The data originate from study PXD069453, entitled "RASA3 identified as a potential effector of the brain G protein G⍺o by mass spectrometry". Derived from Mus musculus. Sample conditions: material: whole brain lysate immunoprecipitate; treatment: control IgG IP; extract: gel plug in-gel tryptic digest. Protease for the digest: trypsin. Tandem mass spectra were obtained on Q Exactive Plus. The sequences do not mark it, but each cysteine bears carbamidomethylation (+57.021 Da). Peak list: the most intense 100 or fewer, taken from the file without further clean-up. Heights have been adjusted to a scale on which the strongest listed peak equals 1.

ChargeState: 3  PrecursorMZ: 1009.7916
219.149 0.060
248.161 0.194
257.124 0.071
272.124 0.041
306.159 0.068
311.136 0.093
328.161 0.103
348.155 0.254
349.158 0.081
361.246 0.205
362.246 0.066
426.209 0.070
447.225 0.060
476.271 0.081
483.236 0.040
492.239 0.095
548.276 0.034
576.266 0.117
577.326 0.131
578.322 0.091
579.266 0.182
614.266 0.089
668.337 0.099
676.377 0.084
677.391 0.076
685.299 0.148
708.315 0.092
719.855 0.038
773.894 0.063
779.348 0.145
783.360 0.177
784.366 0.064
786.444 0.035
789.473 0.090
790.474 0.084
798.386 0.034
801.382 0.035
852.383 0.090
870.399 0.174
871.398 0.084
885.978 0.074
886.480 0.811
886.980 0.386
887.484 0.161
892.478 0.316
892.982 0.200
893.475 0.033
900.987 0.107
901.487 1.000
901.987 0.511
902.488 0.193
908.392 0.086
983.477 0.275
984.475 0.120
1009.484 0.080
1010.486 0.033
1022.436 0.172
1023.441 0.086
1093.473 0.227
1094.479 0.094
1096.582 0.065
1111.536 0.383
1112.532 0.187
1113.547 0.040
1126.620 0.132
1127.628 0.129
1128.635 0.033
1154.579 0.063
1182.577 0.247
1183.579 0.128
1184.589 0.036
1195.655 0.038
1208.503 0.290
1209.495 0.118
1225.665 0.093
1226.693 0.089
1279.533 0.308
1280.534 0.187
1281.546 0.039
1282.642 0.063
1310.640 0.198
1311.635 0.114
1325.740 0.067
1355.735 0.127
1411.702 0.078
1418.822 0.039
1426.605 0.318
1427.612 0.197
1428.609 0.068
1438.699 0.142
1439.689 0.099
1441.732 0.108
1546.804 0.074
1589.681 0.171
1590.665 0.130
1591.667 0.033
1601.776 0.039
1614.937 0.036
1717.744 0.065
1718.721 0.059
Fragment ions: y2 = 306.159, y3 = 492.239, y4 = 579.266, y5 = 708.315, y6 = 779.348, y7 = 908.392, y8 = 1022.436, y9 = 1093.473, y10 = 1208.503, y11 = 1279.533, y12 = 1426.605, y13 = 1589.681, y14 = 1717.744, b3 = 426.209, b5 = 668.337, b6 = 783.360, b7 = 870.399, b8 = 983.477, b9 = 1111.536, b10 = 1182.577, b11 = 1310.640, b12 = 1438.699, b12^2 = 719.855, b13 = 1601.776, b13^2 = 801.382, b7-18 = 852.383, b8-18^2 = 483.236, a10 = 1154.579, a11 = 1282.642, int. QQ = 257.124, int. QAQ = 328.161, b6 isotope = 784.366, b7 isotope = 871.398, b8 isotope = 984.475, y8 isotope = 1023.441, y9 isotope = 1094.479, b9 isotope = 1112.532, b10 isotope = 1183.579, b10 2nd isotope = 1184.589, y11 isotope = 1280.534, y11 2nd isotope = 1281.546, b11 isotope = 1311.635, y12 isotope = 1427.612, y12 2nd isotope = 1428.609
Best candidate: [+26.0157]-RQDLEDSLQAQQYFADANEAESWMR
Reliability: more likely than not
Observed mass: 3026.353 Da